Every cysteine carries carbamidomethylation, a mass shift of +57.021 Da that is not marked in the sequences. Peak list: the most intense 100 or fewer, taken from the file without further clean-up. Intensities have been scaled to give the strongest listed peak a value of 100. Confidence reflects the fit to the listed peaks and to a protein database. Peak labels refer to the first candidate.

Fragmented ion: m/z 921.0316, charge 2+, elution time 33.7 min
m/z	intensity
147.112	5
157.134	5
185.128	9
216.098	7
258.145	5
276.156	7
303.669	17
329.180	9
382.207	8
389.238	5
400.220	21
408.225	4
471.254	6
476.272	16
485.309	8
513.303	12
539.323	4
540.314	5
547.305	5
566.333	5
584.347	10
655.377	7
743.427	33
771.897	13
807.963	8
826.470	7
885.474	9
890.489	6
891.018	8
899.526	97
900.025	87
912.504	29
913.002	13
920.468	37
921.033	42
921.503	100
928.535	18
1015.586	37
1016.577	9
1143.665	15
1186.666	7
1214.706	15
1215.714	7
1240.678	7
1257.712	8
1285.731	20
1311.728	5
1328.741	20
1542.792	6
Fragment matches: 147.112 (y1), 157.134 (a2), 185.128 (b2), 216.098 (internal SQ), 258.145 (y2-H2O), 276.156 (y2), 329.180 (internal LSQ), 382.207 (b4-H2O), 389.238 (y3), 400.220 (b4), 476.272 (y4), 485.309 (a5), 513.303 (b5), 547.305 (y5), 566.333 (b6-H2O), 584.347 (b6), 655.377 (b7), 743.427 (y7), 826.470 (b8), 912.504 (prec-NH3^2), 913.002 (prec-NH3^2 iso1), 928.535 (y9), 1015.586 (y10), 1186.666 (y11), 1240.678 (y12-NH3), 1257.712 (y12), 1311.728 (y13-NH3), 1328.741 (y13)
Leading candidate: ALSQLAAK[+43.0058]SGKPVASIEK (prob. 90%)
Calculated monoisotopic mass: 1840.0418 Da; Error: +3.7 ppm; Share of listed intensity explained: 39%; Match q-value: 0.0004; Measured neutral mass: 1840.049 Da; Order taken from the database: A1-L2, S3-Q4, G10-K11, P12-V13

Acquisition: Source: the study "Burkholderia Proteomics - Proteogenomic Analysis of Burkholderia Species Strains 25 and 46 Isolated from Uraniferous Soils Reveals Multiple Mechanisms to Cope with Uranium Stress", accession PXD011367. Material from Burkholderia sp. H5.7(2011) was analysed. The sample: strain: SRS-46; genome: SAMN08567954; material: cells; treatment: uranyl nitrate; dose: 1000 µM uranium; time: 1 day; medium: 4 M medium with 0.04% yeast extract. Peptides were produced with trypsin as the protease. What were the spectra measured on? Q Exactive.